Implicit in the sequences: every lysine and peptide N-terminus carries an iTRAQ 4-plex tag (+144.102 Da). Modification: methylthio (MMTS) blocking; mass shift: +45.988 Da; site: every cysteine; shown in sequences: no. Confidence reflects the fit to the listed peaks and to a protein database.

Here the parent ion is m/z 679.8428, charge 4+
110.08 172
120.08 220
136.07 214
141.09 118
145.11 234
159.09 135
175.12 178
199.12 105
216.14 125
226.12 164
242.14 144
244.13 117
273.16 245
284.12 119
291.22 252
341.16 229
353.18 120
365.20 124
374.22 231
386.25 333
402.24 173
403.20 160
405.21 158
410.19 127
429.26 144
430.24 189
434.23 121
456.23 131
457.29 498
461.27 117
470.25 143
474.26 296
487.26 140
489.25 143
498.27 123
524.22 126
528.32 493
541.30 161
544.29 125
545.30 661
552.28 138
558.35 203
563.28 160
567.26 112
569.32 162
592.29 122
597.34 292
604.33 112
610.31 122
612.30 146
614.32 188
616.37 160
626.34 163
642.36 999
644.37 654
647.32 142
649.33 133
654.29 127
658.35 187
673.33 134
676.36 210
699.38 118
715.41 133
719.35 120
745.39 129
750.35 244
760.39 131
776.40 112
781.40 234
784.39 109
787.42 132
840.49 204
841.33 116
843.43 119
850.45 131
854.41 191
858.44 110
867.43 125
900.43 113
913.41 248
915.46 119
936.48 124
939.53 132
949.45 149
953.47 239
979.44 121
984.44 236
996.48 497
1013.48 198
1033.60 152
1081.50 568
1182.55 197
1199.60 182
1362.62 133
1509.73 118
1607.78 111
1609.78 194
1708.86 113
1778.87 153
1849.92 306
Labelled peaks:
m/z 136.07: immonium Y
m/z 145.11: intact tag
m/z 175.12: y1
m/z 273.16: b1
m/z 386.25: b2
m/z 402.24: y3
m/z 457.29: b3
m/z 528.32: b4
m/z 558.35: y4
m/z 642.36: b5
m/z 673.33: y10-NH3++
m/z 787.42: y6
m/z 850.45: b7-NH3
m/z 996.48: y8-NH3
m/z 1182.55: y9-NH3
m/z 1199.60: y9
m/z 1509.73: y11
m/z 1778.87: y14
m/z 1849.92: y15
Ranking:
1. QLAANPQAAVVFYWPENDRQVR 99%
Mass error: -21.4 ppm
Cleavages seen: 13 of 21
Species: Acidithiobacillus ferrooxidans
Measured neutral mass: 2715.342 Da
Order not shown by the fragments: P6-Q7, A9-V11, F12-Y13, W14-E16, N17-D18, Q20-V21

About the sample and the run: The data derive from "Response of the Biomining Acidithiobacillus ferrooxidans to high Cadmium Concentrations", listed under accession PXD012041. Sample organism: Acidithiobacillus ferrooxidans ATCC 53993. For digestion, trypsin was used. Data acquired on TripleTOF 5600.